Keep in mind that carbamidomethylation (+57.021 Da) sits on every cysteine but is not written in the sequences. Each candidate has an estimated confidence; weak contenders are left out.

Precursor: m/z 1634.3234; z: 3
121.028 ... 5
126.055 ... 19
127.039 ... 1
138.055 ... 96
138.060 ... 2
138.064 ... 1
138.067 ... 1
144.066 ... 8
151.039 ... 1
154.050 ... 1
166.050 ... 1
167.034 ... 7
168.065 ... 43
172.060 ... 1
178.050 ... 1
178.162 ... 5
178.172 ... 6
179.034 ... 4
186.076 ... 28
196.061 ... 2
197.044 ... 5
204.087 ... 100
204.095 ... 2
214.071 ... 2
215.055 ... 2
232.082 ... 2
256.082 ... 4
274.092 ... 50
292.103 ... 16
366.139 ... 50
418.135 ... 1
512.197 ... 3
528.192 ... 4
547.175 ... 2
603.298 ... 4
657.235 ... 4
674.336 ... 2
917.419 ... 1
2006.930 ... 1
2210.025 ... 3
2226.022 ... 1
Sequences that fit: unknown

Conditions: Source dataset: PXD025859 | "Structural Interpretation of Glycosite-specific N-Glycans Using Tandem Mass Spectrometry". Conditions of this sample: organism: Mus musculus; material: brain; treatment: untreated; extract: C18 desalting, MAX then HILIC glycopeptide enrichment. Proteins were subjected to digestion with trypsin. Note that the data were acquired on Orbitrap Fusion Lumos with HCD fragmentation.